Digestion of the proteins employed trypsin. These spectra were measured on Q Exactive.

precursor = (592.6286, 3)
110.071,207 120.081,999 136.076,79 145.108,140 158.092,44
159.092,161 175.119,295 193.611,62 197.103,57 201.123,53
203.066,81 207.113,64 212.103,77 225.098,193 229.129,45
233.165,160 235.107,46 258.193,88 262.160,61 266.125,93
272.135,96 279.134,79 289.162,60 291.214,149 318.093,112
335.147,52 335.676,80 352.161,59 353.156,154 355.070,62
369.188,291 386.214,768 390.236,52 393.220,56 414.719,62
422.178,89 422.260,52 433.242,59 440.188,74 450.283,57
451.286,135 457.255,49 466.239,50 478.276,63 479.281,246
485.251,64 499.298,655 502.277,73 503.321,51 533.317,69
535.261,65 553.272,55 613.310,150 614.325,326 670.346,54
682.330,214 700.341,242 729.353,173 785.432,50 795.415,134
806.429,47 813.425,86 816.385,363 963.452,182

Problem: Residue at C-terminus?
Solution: Arginine (R)

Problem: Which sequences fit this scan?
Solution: FLSHQSIFSDDLPNR [near certain]

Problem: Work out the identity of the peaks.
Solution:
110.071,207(immonium H) 120.081,999(immonium F) 136.076,79(n/a) 145.108,140(n/a) 158.092,44(y1-NH3)
159.092,161(n/a) 175.119,295(y1) 193.611,62(y3^2) 197.103,57(internal SH-CO) 201.123,53(internal LS)
203.066,81(internal SD) 207.113,64(internal FS-CO) 212.103,77(internal PN) 225.098,193(internal SH) 229.129,45(n/a)
233.165,160(a2) 235.107,46(internal FS) 258.193,88(n/a) 262.160,61(n/a) 266.125,93(internal HQ)
272.135,96(y2-NH3) 279.134,79(n/a) 289.162,60(y2) 291.214,149(n/a) 318.093,112(internal SDD)
335.147,52(internal SHQ-H2O) 335.676,80(n/a) 352.161,59(n/a) 353.156,154(internal SHQ) 355.070,62(n/a)
369.188,291(y3-NH3) 386.214,768(y3) 390.236,52(n/a) 393.220,56(n/a) 414.719,62(n/a)
422.178,89(n/a) 422.260,52(n/a) 433.242,59(n/a) 440.188,74(internal SHQS) 450.283,57(n/a)
451.286,135(n/a) 457.255,49(a4) 466.239,50(internal LSHQ) 478.276,63(n/a) 479.281,246(n/a)
485.251,64(b4) 499.298,655(y4) 502.277,73(n/a) 503.321,51(n/a) 533.317,69(n/a)
535.261,65(n/a) 553.272,55(n/a) 613.310,150(b5) 614.325,326(y5) 670.346,54(n/a)
682.330,214(b6-H2O) 700.341,242(b6) 729.353,173(y6) 785.432,50(a7) 795.415,134(b7-H2O)
806.429,47(n/a) 813.425,86(b7) 816.385,363(y7) 963.452,182(y8)